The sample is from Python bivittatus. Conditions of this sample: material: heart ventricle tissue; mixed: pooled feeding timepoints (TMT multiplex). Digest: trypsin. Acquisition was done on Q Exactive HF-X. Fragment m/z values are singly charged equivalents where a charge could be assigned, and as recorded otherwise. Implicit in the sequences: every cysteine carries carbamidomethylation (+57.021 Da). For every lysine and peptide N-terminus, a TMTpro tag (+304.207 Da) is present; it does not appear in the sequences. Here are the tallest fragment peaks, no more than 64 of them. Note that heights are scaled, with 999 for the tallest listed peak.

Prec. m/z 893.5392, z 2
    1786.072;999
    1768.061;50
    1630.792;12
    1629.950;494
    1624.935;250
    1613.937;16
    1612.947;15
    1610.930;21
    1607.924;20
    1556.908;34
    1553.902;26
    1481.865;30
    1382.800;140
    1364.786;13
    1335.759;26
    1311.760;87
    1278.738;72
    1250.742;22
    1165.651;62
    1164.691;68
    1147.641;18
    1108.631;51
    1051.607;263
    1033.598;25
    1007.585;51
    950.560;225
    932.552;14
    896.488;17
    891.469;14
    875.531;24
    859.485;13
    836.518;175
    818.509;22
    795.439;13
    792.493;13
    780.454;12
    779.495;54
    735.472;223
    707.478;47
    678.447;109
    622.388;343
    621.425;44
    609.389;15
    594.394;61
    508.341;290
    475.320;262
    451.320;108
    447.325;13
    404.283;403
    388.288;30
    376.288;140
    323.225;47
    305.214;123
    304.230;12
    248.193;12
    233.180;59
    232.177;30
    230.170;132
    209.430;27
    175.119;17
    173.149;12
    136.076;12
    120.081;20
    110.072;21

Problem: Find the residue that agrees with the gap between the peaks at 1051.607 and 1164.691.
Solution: Measured gap 113.084 versus residue mass 113.084: a match to leucine or isoleucine (L/I).

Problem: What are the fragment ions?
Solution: parent at 1786.072; b1 at 404.283; b3 at 622.388; y2 at 508.341; y9 at 1051.607; b2 at 475.320; b7 at 950.560; b4 at 735.472; b5 at 836.518; a1 at 376.288; y12 at 1382.800; whole tag at 305.214; y4 at 678.447; y1 at 451.320; y11 at 1311.760; b11 at 1278.738; y10 at 1164.691; b10 at 1165.651; a3 at 594.394; y5 at 779.495; b9 at 1108.631; b8 at 1007.585; a4 at 707.478; y3 at 621.425; b12 at 1335.759; y9-H2O at 1033.598; b6-H2O at 875.531; a11 at 1250.742; b5-H2O at 818.509; F immonium at 120.081; b10-H2O at 1147.641; b7-H2O at 932.552; a2 at 447.325; y12-H2O at 1364.786

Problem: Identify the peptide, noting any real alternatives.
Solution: VAFITGGGTGIGK (confidence 99%)